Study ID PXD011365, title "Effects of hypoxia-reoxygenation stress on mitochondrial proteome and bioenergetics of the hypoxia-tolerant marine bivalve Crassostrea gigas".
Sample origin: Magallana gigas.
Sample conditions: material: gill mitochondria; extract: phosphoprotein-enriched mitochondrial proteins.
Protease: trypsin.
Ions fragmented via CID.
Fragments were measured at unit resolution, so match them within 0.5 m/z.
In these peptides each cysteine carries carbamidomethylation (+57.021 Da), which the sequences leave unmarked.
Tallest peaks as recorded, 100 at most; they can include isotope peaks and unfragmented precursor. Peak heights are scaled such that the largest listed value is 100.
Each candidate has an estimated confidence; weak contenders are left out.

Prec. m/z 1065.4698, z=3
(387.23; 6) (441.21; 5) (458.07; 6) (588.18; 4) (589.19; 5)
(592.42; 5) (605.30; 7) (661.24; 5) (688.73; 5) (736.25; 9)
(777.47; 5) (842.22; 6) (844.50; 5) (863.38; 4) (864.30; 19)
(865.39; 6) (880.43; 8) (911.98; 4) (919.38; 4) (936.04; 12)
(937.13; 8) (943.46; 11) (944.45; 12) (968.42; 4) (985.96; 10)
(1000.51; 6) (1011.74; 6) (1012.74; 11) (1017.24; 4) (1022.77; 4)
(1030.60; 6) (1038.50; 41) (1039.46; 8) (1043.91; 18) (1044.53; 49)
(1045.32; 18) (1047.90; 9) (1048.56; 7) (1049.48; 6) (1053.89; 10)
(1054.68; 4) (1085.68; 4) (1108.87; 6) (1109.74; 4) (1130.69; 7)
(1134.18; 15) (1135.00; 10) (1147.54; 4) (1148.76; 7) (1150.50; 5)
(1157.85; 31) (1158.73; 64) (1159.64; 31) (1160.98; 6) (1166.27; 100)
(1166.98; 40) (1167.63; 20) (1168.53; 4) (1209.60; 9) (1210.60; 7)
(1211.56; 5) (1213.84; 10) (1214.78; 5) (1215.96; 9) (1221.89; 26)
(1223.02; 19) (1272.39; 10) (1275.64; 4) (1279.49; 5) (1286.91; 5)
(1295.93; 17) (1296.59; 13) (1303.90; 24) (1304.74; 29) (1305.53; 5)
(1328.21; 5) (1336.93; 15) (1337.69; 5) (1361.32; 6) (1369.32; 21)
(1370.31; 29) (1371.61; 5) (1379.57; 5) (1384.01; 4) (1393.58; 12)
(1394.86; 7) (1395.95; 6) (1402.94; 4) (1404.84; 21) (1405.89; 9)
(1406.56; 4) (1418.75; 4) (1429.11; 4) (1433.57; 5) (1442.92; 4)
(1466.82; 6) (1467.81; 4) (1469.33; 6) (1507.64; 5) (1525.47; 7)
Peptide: CPEAMFQPSFLGM[Oxidation]ESSGIHETSYNSIMK (0.70); else CPEAM[Oxidation]FQPSFLGMESSGIHETSYNSIMK (0.30)
These differ only in where the modification sits.
Peak assignments for the leading candidate:
387.23: b3
458.07: b4
589.19: b5
592.42: y5
736.25: b6
777.47: y14^2+
864.30: b7
865.39: b7 isotope
943.46: y8
1000.51: y18^2+
1048.56: b9
1166.27: y21^2+
1209.60: y10
1210.60: y10 isotope
1303.90: y23^2+
1304.74: y11-H2O
1369.32: y24^2+
1379.57: y12
1393.58: b25-H2O^2+
1404.84: y25^2+
1466.82: y13
1467.81: y13 isotope
1469.33: y26^2+